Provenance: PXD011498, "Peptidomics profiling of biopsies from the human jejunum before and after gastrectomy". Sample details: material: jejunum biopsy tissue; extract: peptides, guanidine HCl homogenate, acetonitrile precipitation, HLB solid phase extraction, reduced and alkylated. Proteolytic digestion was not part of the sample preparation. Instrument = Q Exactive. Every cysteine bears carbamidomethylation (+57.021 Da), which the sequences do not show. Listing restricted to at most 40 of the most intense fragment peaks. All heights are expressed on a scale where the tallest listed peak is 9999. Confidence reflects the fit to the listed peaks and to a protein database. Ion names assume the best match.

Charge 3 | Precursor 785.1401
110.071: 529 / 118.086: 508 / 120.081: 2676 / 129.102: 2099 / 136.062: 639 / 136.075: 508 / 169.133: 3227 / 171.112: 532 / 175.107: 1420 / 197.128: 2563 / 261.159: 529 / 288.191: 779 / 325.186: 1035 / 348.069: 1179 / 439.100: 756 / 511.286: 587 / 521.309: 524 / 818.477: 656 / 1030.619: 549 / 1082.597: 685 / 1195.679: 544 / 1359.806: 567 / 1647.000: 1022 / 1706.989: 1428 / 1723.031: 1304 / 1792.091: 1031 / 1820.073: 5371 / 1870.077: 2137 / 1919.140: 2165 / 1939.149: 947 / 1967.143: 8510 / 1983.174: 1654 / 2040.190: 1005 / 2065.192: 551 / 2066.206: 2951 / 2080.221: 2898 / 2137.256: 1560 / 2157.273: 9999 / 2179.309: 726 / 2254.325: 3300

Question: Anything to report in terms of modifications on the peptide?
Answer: None.

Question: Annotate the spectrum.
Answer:
- 118.086: y1
- 120.081: immonium F
- 136.075: immonium Y
- 169.133: a2
- 171.112: internal LG
- 175.107: y2
- 197.128: b2
- 261.159: internal LF
- 288.191: y3
- 325.186: internal PVQ
- 511.286: internal PVQVS
- 521.309: b5
- 1030.619: b10
- 1082.597: y10
- 1195.679: y11
- 1647.000: y15
- 1919.140: b18
- 2066.206: b19
- 2157.273: y20
- 2179.309: b20
- 2254.325: y21

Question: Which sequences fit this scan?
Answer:
#1 VPPVQVSPLIKLGRYSALFLGV: confident